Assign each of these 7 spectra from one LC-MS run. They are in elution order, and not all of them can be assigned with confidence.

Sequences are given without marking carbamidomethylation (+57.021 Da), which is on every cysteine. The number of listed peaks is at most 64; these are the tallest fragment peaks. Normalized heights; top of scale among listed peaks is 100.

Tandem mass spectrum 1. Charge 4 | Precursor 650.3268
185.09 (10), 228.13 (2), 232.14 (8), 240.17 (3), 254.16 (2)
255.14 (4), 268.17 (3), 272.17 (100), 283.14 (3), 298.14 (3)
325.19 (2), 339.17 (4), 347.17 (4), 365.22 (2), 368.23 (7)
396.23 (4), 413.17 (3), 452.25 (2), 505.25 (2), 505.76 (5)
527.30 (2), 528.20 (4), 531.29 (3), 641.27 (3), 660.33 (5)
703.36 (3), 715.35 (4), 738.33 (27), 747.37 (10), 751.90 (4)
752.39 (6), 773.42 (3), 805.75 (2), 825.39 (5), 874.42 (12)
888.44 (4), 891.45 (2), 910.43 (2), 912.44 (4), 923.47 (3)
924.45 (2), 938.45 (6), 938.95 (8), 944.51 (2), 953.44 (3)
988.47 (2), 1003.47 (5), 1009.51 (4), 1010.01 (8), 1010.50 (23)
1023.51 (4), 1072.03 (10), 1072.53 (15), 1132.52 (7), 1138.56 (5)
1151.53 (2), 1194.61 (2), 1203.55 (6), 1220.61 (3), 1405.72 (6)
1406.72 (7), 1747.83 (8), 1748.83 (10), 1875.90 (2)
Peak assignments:
| m/z | ion |
|---|---|
| 272.17 | y2 +PR |
| 912.44 | y8 |
| 1009.51 | y9 +P |
| 505.25 | y9++ |
| 1194.61 | y11 +GK |
| 1010.01 | y19++ |
| 185.09 | b2 +SP |
| 339.17 | b4 +PG |
| 452.25 | b5 +I |
| 254.16 | y2-H2O |
| 255.14 | y2-NH3 |
| 924.45 | y17-NH3++ |
| 228.13 | int(GIG) |
| 268.17 | int(PGI) |
| 283.14 | int(GAPG) |
| 325.19 | int(PGIG) |
| 365.22 | int(PPGI) |
| 396.23 | int(PGIGA) |
Assignment: SPPGIGAPGSSRPQDGKPPGLEEDPR
Certainty: 0.90
Molecular formula: C110H176N34O39 | Observed mass: 2597.278 Da | Order not fixed by the main ion series: S1-P2, P3-G4, G6-A7, P8-D15, G16-K17, P19-D24, P25-R26

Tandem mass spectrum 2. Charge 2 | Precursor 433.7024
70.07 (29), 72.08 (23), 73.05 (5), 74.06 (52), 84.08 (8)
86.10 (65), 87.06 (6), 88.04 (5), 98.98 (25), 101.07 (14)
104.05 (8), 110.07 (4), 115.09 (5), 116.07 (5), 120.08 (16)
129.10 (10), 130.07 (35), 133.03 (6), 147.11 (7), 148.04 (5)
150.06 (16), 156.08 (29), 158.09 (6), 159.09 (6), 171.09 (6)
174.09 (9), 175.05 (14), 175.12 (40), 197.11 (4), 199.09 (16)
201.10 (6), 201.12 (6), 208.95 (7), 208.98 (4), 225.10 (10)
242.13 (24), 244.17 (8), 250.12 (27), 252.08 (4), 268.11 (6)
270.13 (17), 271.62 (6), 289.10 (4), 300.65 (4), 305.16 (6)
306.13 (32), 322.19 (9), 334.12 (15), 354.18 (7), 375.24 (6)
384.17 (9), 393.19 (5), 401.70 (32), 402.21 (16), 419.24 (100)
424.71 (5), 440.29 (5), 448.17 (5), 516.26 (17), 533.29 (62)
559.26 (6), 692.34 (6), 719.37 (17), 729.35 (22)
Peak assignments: -
Assignment: no reliable match
Observed mass: 865.390 Da

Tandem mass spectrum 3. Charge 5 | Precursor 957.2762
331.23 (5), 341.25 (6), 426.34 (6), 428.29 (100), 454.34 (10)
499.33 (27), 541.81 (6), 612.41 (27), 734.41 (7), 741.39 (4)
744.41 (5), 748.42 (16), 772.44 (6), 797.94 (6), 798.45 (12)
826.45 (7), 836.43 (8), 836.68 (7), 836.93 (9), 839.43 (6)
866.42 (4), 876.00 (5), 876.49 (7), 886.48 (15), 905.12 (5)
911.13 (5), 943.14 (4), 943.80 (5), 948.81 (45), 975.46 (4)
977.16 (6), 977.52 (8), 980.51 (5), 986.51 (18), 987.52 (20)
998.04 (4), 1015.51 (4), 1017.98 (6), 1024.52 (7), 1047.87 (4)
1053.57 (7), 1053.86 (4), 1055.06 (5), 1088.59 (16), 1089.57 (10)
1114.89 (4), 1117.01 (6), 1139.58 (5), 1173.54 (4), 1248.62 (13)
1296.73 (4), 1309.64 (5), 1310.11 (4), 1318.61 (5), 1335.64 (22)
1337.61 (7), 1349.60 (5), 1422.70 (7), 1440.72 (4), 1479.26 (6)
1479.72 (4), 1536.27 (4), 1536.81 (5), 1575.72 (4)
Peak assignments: -
Assignment: unassigned
Observed mass: 4781.345 Da

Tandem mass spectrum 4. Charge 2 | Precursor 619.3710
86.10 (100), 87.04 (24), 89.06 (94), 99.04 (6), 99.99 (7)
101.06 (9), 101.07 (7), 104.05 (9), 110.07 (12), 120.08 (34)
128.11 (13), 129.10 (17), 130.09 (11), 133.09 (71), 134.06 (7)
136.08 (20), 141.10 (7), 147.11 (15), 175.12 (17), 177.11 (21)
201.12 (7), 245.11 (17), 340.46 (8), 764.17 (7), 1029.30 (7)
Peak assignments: -
Assignment: unknown
Observed mass: 1236.727 Da

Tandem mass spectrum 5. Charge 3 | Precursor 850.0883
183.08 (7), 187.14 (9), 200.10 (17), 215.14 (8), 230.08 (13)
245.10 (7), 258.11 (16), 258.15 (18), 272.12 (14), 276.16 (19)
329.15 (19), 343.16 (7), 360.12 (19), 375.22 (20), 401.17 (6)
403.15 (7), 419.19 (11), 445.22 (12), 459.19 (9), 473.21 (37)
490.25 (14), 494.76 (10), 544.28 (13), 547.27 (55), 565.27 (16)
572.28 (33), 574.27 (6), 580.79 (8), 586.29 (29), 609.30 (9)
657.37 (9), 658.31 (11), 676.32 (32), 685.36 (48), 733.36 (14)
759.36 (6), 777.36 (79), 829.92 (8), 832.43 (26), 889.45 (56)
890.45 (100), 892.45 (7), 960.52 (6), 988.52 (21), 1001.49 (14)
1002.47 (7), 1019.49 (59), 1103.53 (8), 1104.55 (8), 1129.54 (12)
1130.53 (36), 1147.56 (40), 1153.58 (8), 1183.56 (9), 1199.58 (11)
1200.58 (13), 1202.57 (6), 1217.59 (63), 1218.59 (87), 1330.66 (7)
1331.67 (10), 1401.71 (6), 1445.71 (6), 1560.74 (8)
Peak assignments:
| m/z | ion |
|---|---|
| 276.16 | y2 +EK |
| 375.22 | y3 +V |
| 490.25 | y4 +D |
| 547.27 | y5 +G |
| 676.32 | y6 +E |
| 777.36 | y7 +T |
| 890.45 | y8 +L |
| 1019.49 | y9 +E |
| 1147.56 | y10 +Q |
| 574.27 | y10++ |
| 1218.59 | y11 +A |
| 1331.67 | y12 +L |
| 1445.71 | y14 +GG |
| 1560.74 | y15 +D |
| 459.19 | b4 |
| 572.28 | b5 +I |
| 685.36 | b6 +I |
| 832.43 | b7 +F |
| 889.45 | b8 +G |
| 988.52 | b9 +V |
| 1217.59 | b12 +DGG |
| 1330.66 | b13 +L |
| 1401.71 | b14 +A |
| 258.15 | y2-H2O |
| 658.31 | y6-H2O |
| 1002.47 | y9-NH3 |
| 1129.54 | y10-H2O |
| 1130.53 | y10-NH3 |
| 565.27 | y10-H2O++ |
| 1200.58 | y11-H2O |
| 1153.58 | b12-CH4SO |
| 1199.58 | b12-H2O |
| 544.28 | a5 |
| 657.37 | a6 |
| 960.52 | a9 |
| 187.14 | int(LT-CO) |
| 200.10 | int(AQ) |
| 215.14 | int(LT) |
| 230.08 | int(DGG) |
| 245.10 | int(PM(+15.99)) |
| 258.11 | int(QE) |
| 272.12 | int(GVD) |
| 329.15 | int(AQE) |
| 343.16 | int(DGGL) |
| 360.12 | int(PM(+15.99)D) |
| 401.17 | int(EGDV) |
| 403.15 | int(TEGD) |
| 419.19 | int(FGVD) |
| 473.21 | int(PM(+15.99)DI) |
| 586.29 | int(PM(+15.99)DII) |
| 733.36 | int(PM(+15.99)DIIF) |
Assignment: VPM(+15.99)DIIFGVDGGLAQELTEGDVEK
Certainty: 0.95
Molecular formula: C111H178N26O40S | Protein's organism: Gibberella zeae | Observed mass: 2547.243 Da | Order not fixed by the main ion series: V1-D4, E23-K24

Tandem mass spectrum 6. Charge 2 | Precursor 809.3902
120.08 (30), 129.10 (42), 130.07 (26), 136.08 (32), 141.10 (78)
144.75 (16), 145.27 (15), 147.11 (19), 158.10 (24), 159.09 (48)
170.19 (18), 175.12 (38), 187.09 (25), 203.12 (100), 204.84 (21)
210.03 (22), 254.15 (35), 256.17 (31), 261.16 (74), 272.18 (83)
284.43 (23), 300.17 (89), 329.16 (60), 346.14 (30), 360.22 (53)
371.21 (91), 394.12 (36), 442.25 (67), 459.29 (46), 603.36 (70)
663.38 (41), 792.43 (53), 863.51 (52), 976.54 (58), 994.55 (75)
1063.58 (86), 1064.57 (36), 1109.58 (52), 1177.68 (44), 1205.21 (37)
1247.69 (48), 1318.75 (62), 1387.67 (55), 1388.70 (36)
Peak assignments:
| m/z | ion |
|---|---|
| 175.12 | y1 +R |
| 603.36 | y5 |
| 863.51 | y7 +FL |
| 994.55 | y8 +M |
| 1109.58 | y9 +D |
| 1387.67 | y11 +DY |
| 346.14 | b3 +MVD |
| 203.12 | a2 |
| 394.12 | int(DYD) |
| 120.08 | imm(F) |
| 136.08 | imm(Y) |
Assignment: MVDYDMFLPFLAR
Certainty: 0.95
Molecular formula: C76H112N16O19S2 | Protein's organism: Gibberella zeae | Observed mass: 1616.766 Da | Order not fixed by the main ion series: M1-V2, F7-L8, P9-A12
Further peaks fit a co-eluting peptide: LWAALSALEGFVVNK [z=2] - y1 147.11, y2 261.16, b2 300.17, y3 360.22, b3 371.21, b4 442.25, y4 459.29, y6 663.38, y7 792.43, y9 976.54, y10 1063.58, y12 1247.69

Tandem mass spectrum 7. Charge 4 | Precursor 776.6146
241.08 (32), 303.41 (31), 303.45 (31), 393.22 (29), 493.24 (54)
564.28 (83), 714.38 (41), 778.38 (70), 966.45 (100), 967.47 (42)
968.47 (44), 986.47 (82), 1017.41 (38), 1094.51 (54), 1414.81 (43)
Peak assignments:
| m/z | ion |
|---|---|
| 493.24 | y4 |
| 564.28 | y5 +A |
| 778.38 | y7 +DV |
| 966.45 | y9 +ST |
| 1094.51 | y10 +Q |
| 986.47 | b9 |
| 714.38 | y7-CH4SO |
| 968.47 | b9-H2O |
Assignment: ISVADLEEEIQEFEDYVQSTDVAAM(+15.99)QK
Certainty: 0.60
Lower-ranked matches: none of these [0.40]
Observed mass: 3102.429 Da

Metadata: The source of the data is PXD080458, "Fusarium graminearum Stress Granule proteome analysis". Taxonomy: Fusarium graminearum. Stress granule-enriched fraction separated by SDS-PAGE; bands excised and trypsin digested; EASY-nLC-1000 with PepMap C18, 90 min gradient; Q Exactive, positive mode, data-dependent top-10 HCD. Sample details: extract: stress granule-enriched fraction. For digestion, trypsin was used. Instrument: Q Exactive.